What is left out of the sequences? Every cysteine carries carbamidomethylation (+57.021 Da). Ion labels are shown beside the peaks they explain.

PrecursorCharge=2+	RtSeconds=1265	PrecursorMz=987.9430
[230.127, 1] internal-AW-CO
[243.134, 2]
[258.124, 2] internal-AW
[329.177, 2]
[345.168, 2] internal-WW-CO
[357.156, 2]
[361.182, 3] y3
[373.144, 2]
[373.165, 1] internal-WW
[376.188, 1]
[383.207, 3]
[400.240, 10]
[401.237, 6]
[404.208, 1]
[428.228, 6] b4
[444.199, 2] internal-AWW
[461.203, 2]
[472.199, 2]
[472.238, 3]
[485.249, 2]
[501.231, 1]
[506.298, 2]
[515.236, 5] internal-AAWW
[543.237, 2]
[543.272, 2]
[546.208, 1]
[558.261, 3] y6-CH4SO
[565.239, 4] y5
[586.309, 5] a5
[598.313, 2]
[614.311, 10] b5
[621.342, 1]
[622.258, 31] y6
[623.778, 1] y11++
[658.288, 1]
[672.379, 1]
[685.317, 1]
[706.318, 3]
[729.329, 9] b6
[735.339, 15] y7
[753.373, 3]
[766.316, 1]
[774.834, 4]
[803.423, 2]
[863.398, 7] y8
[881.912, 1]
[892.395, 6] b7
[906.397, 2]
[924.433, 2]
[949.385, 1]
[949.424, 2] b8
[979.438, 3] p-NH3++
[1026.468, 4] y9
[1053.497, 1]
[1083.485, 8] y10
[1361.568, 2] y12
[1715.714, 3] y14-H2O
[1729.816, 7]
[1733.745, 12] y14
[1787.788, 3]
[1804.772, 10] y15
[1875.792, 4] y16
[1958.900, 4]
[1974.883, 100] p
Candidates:
#1 VAAWWDYGYQIGGM[Oxidation]ADR, high
Modifications: oxidation on M14
Mass error: -0.8 ppm
Share of listed intensity explained: 74%
Backbone bonds with an ion: 13 of 16
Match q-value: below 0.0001
From protein: Dolichyl-diphosphooligosaccharide--protein glycosyltransferase subunit STT3 (STT3, P39007)

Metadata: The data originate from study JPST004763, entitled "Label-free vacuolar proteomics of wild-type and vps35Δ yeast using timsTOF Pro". The material is from Saccharomyces cerevisiae. Proteins were proteolysed with trypsin. Note that the instrument was timsTOF Pro.